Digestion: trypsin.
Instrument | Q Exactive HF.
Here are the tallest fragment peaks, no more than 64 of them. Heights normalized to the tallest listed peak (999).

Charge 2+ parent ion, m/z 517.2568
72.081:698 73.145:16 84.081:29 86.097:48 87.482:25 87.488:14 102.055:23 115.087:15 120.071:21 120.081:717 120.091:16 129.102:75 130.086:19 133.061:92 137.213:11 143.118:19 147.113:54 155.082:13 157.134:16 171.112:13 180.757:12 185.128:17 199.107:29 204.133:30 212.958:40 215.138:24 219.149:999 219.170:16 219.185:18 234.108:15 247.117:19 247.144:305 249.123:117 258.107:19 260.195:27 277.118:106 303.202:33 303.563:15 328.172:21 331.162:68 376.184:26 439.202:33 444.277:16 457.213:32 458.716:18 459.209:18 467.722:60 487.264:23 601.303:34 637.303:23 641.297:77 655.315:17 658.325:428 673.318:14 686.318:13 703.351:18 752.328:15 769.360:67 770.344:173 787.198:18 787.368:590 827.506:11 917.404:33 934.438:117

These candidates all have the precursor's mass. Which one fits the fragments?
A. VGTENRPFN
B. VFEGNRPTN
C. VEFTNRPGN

Pick B, VFEGNRPTN.

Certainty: confident
Marked peaks:
* 72.081 = V immonium
* 102.055 = E immonium
* 120.081 = F immonium
* 133.061 = y1
* 171.112 = int PT-CO
* 199.107 = int PT
* 219.149 = a2
* 234.108 = y2
* 247.144 = b2
* 249.123 = int FE-CO
* 277.118 = int FE
* 328.172 = int GNR
* 331.162 = y3
* 376.184 = b3
* 457.213 = int EGNR
* 458.716 = y8-H2O^2+
* 459.209 = y8-NH3^2+
* 467.722 = y8^2+
* 487.264 = y4
* 601.303 = y5
* 641.297 = y6-NH3
* 658.325 = y6
* 686.318 = b6-NH3
* 703.351 = b6
* 769.360 = y7-H2O
* 770.344 = y7-NH3
* 787.368 = y7
* 917.404 = y8-NH3
* 934.438 = y8